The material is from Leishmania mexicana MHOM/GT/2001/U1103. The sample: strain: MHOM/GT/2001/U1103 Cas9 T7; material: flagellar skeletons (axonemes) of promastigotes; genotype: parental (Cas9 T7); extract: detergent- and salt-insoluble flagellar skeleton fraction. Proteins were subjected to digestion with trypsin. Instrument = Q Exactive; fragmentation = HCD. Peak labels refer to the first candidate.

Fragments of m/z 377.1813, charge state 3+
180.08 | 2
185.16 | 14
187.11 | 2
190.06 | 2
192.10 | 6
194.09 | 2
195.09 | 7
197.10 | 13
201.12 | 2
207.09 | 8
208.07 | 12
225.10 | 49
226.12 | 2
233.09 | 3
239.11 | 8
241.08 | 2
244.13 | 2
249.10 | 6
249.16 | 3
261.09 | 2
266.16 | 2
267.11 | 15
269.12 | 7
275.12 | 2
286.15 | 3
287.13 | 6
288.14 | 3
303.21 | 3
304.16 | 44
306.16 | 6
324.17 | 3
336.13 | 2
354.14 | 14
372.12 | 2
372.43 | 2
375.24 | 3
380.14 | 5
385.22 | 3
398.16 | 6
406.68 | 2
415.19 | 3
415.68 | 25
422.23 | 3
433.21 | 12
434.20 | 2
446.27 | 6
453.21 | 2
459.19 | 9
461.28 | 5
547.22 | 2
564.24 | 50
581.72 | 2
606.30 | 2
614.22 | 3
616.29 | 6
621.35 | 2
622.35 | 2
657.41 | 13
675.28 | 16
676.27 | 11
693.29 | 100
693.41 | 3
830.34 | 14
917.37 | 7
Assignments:
mz,ion
185.16,a2
187.11,int VS
197.10,int SH-CO
207.09,int SH-H2O
225.10,int SH
233.09,int EM-CO
239.11,int HE-CO
249.10,int HE-H2O
261.09,int EM
267.11,int HE
286.15,y2-H2O
287.13,y2-NH3
304.16,y2
306.16,int VSH-H2O
324.17,int VSH
336.13,int SHE-H2O
354.14,int SHE
415.19,y3-H2O
415.68,y6 2+
433.21,y3
453.21,int VSHE
459.19,y7 2+
547.22,y4-NH3
564.24,y4
675.28,y5-H2O
693.29,y5
830.34,y6
917.37,y7
Peptide candidates: {"IVSHEMEER": 0.99}
Theoretical neutral mass: 1128.5234 Da
Precursor mass error: -1.1 ppm
Share of listed intensity explained: 76%
Cleavages seen: 6 of 8
Species: Leishmania mexicana